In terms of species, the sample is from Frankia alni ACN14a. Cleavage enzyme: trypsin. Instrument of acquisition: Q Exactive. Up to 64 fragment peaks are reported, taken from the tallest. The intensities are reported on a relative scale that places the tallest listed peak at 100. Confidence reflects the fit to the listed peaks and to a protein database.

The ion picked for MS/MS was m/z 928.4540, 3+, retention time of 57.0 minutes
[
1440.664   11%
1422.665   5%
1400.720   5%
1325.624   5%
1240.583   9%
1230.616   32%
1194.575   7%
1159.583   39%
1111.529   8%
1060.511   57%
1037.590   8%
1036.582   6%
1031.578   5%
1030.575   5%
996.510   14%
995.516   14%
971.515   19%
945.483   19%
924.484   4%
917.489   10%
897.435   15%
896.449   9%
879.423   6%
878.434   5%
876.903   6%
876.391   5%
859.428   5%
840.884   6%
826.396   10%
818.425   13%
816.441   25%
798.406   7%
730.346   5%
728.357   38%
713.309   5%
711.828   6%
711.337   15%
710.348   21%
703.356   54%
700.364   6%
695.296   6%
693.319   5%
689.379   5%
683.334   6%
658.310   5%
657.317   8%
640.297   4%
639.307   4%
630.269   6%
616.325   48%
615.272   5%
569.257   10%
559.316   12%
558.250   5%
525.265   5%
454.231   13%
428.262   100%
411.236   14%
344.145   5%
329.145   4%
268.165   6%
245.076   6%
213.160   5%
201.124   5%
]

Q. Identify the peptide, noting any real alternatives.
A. AAADQTGLPAVADDSGLAVDELSGMPGVR, probability 99%

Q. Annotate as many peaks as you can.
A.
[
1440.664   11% [b16]
1422.665   5% [?]
1400.720   5% [y14]
1325.624   5% [?]
1240.583   9% [?]
1230.616   32% [y12]
1194.575   7% [?]
1159.583   39% [y11]
1111.529   8% [?]
1060.511   57% [y10]
1037.590   8% [?]
1036.582   6% [?]
1031.578   5% [?]
1030.575   5% [?]
996.510   14% [?]
995.516   14% [b11]
971.515   19% [?]
945.483   19% [y9]
924.484   4% [?]
917.489   10% [?]
897.435   15% [?]
896.449   9% [b10]
879.423   6% [b10-NH3]
878.434   5% [b10-H2O]
876.903   6% [?]
876.391   5% [?]
859.428   5% [?]
840.884   6% [?]
826.396   10% [?]
818.425   13% [?]
816.441   25% [y8]
798.406   7% [?]
730.346   5% [?]
728.357   38% [b8]
713.309   5% [?]
711.828   6% [?]
711.337   15% [b8-NH3]
710.348   21% [b8-H2O]
703.356   54% [y7]
700.364   6% [a8]
695.296   6% [?]
693.319   5% [?]
689.379   5% [?]
683.334   6% [?]
658.310   5% [?]
657.317   8% [?]
640.297   4% [?]
639.307   4% [?]
630.269   6% [?]
616.325   48% [y6]
615.272   5% [b7]
569.257   10% [internal PAVADD]
559.316   12% [?]
558.250   5% [b6]
525.265   5% [?]
454.231   13% [internal PAVAD]
428.262   100% [y4]
411.236   14% [y4-NH3]
344.145   5% [internal VDE]
329.145   4% [b4]
268.165   6% [internal GLP]
245.076   6% [internal DE]
213.160   5% [?]
201.124   5% [internal LS]
]

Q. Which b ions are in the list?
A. b4, b6, b7, b8, b10, b11 and b16.